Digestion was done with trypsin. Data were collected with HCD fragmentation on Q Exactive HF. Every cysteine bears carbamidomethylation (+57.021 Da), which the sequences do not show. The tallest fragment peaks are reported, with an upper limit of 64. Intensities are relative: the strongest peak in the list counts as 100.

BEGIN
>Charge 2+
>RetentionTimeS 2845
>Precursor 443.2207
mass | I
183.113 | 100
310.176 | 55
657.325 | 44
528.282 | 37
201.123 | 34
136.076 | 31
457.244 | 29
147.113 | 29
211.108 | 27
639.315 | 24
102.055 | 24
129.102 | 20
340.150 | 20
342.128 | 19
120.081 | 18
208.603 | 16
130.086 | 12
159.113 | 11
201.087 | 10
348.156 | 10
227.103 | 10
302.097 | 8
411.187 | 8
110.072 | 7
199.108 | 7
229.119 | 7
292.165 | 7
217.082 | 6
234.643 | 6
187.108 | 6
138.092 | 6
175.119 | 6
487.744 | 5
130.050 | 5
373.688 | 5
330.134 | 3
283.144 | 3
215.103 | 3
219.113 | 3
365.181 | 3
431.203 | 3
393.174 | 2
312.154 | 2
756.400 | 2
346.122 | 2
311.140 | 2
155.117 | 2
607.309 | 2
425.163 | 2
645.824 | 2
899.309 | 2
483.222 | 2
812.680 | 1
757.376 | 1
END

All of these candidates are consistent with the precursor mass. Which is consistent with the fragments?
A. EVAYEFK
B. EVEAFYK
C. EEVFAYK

Candidate B. Matches (b and y ions) = 4 for A, 7 for B and 4 for C.

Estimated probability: 0.99
Annotation:
102.055: a1+
120.081: imm F
129.102: y1-H2O+
130.086: y1-NH3+
136.076: imm Y
147.113: y1+
201.087: int(EA)
201.123: a2+
211.108: b2-H2O+
219.113: int(AF)
229.119: b2+
283.144: int(FY-CO)
292.165: y2-H2O+
310.176: y2+
311.140: int(FY)
340.150: b3-H2O+
348.156: int(EAF)
411.187: b4-H2O+
457.244: y3+
528.282: y4+
639.315: y5-H2O+
657.325: y5+
756.400: y6+